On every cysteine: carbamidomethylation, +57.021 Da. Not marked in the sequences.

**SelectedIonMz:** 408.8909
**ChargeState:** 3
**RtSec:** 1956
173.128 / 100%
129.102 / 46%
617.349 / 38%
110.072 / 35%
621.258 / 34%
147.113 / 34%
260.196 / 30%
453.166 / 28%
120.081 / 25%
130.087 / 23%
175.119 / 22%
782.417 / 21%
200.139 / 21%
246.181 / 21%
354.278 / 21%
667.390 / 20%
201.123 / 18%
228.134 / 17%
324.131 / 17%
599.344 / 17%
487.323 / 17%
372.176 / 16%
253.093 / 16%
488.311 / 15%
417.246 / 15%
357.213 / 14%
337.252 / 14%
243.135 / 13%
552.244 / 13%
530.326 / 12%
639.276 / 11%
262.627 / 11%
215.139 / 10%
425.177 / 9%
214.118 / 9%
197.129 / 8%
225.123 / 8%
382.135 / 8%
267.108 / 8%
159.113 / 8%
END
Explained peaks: 110.07 -> Imm-H, 129.10 -> y1-H2O, 130.09 -> y1-NH3, 147.11 -> y1, 260.20 -> y2, 324.13 -> b3, 382.14 -> internal DHE, 425.18 -> a4, 453.17 -> b4, 487.32 -> y4, 552.24 -> b5, 621.26 -> b6-H2O, 639.28 -> b6
Candidate: ADHEVSVNILK (99%)
Modified residues: none; Chemical formula: C53H89N15O18; Monoisotopic mass: 1223.6510 Da; Matched intensity: 37%; Backbone bonds with an ion: 7 of 10; Protein's organism: Apis mellifera

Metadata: Taxonomy: Apis mellifera. The study asks why honey bees selected for royal jelly production raise far more queens, focusing on sensory differences in nurse bees. Antennal proteomes of nurse bees from unselected Italian bees and royal jelly bees (3 colonies each) were compared by label-free quantification. Enzyme: trypsin. Measured on Q Exactive.